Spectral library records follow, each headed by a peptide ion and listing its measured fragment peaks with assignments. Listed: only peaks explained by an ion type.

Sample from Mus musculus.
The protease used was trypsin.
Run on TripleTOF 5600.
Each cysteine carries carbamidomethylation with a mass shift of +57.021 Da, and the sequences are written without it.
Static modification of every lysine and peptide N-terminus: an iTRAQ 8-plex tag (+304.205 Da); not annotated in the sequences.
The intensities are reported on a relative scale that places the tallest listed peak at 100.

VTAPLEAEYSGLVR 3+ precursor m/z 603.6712
136.08	29	Imm-Y
158.09	8	y1-NH3
175.12	35	y1
183.15	22	int PL-CO
211.14	14	int PL
257.16	11	y2-NH3
258.14	8	int SGL
305.21	17	intact tag
340.19	14	int PLE
376.29	7	a1
404.28	46	b1
444.29	25	y4
487.31	34	b2-H2O
505.33	34	b2
531.32	35	y5
548.37	12	a3
558.35	23	b3-H2O
576.36	100	b3
694.37	8	y13-H2O²⁺
694.39	59	y6
786.50	24	b5
823.43	32	y7
894.46	36	y8
915.54	11	b6
1005.51	8	y9-H2O
1023.52	18	y9
P(correct): 99%

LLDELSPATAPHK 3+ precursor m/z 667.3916
110.07	52	Imm-H
305.21	36	intact tag
418.29	45	b1
451.32	85	y1
531.38	31	b2
588.38	35	y2
646.40	100	b3
685.42	23	y3
775.44	49	b4
888.53	40	b5
957.56	40	b6-H2O
975.56	57	b6
1025.61	22	y7
P(correct): 99%

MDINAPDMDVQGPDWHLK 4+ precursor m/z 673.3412
110.07	14	Imm-H
159.09	11	Imm-W
185.09	9	int PD-CO
213.09	31	int PD
219.08	6	int DM-CO
247.07	10	int DM
344.13	7	int PDM
362.10	8	int DMD
436.25	20	b1
451.32	29	y1
459.15	27	int PDMD
551.28	100	b2
564.40	25	y2
664.36	20	b3
701.46	13	y3
778.41	39	b4
849.45	20	b5
887.54	6	y4
1099.61	6	y6
1156.64	6	y7
1267.67	6	y8-NH3
P(correct): 99%